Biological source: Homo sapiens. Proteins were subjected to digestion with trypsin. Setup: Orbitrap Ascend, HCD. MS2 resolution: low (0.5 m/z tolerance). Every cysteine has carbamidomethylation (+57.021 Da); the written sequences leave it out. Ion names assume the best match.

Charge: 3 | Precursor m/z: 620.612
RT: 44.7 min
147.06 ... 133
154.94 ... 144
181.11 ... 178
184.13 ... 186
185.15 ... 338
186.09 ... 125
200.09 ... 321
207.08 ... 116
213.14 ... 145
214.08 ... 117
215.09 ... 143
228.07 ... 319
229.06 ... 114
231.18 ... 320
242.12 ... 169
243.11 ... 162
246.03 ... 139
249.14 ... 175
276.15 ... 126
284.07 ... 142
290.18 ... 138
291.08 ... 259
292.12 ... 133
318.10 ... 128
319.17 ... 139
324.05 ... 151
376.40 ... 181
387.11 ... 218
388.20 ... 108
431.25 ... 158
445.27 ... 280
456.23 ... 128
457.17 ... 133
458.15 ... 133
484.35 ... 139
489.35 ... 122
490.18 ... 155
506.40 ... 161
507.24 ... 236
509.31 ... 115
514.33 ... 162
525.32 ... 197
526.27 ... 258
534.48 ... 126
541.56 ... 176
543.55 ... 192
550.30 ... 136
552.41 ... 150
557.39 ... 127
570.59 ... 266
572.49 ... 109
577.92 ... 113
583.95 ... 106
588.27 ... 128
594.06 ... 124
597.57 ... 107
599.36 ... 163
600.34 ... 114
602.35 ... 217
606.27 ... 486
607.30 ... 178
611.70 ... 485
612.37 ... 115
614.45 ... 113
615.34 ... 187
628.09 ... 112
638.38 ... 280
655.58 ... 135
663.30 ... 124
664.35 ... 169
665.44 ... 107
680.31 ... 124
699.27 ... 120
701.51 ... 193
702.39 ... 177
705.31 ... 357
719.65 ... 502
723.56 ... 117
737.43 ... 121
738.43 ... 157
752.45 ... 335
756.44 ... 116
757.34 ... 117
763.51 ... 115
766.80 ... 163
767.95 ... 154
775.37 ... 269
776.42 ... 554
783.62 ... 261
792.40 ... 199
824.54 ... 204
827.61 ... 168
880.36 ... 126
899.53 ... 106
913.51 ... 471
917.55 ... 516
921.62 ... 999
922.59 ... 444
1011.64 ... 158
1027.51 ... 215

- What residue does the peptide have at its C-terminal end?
  Arginine [R].

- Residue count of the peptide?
  A total of 15 residues.

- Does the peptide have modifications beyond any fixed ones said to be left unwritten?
  Yes, the peptide bears a heavy SILAC label on R15.

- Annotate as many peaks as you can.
  * 185.15 = y1
* 249.14 = a2
* 457.17 = y8++
* 550.30 = y9++
* 588.27 = y5-H2O
* 606.27 = y5
* 628.09 = b10++
* 664.35 = y11++
* 705.31 = y6
* 776.42 = y7
* 792.40 = y13++
* 913.51 = y8

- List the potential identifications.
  {"EFQQNNWHAVGCGFR[+10.0083]": "near certain, 99%"}

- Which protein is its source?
  Methionine adenosyltransferase 2 subunit beta (MAT2B, Q9NZL9), residues 47 to 61.

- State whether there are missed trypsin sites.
  No.